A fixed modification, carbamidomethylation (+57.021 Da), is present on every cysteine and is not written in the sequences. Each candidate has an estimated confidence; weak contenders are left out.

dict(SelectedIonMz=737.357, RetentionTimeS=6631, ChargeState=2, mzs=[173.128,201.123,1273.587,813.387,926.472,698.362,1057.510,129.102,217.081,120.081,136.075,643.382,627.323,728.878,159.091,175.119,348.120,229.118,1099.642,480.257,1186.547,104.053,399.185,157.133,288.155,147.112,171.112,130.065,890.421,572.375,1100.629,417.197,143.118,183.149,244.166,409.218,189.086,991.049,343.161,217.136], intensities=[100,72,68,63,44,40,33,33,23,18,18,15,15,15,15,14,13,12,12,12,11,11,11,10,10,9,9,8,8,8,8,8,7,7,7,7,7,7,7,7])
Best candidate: TVSEMIDAFAYAR - near certain, 99%
Modified residues: none
Elemental formula: C65H100N16O21S
Theoretical neutral mass: 1472.6970 Da
Backbone bonds with an ion: 10 of 12
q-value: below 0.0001
Protein: 1,4-dihydroxy-2-naphthoyl-CoA synthase (menB, A0ABN3ZE98)
Position in protein: 40-52
Labelled peaks: 104.053 imm(M), 120.081 imm(F), 136.075 imm(Y), 173.128 a2, 175.119 y1, 189.086 internal SE-CO, 201.123 b2, 217.081 internal SE, 229.118 internal ID, 288.155 b3, 348.120 internal SEM, 399.185 b4-H2O, 409.218 y3, 417.197 b4, 480.257 y4, 627.323 y5, 698.362 y6, 813.387 y7, 926.472 y8, 1057.510 y9, 1186.547 y10, 1273.587 y11

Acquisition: The sample was taken from Bacillus atrophaeus ATCC 9372. Sample conditions: strain: ATCC 9372; material: spores; extract: SDS-PAGE single band, trypsin digest. Peptides were produced with trypsin as the protease. The measurements were made on Q Exactive HF.